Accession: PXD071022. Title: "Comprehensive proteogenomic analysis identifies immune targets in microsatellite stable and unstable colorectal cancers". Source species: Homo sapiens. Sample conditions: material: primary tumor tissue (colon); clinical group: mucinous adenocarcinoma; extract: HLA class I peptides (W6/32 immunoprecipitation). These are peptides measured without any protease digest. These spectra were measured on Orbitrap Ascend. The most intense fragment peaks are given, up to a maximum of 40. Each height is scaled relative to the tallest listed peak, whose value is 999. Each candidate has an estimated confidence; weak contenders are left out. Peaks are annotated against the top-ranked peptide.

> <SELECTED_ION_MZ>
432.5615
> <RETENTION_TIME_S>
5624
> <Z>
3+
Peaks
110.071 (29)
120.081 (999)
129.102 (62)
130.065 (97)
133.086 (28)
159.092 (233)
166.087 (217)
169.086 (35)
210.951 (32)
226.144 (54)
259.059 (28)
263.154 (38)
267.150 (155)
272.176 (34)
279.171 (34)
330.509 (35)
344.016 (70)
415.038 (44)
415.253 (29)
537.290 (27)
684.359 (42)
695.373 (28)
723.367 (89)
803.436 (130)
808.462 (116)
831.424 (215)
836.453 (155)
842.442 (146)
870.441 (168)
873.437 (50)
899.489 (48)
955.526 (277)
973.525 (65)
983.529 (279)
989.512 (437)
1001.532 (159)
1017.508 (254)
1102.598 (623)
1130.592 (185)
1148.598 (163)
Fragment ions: y1 +F (166.087) | y2 +L (279.171) | y6 (873.437) | y7 +K (1001.532) | y8 +F (1148.598) | b6 (831.424) | b7 +W (1017.508) | b8 +L (1130.592) | y7-H2O (983.529) | a2 (267.150) | a6 (803.436) | a7 (989.512) | a8 (1102.598) | internal-KDRH (537.290) | imm(H) (110.071) | imm(F) (120.081) | imm(W) (159.092)
First choice: FFKDRHWLF, probability 0.99
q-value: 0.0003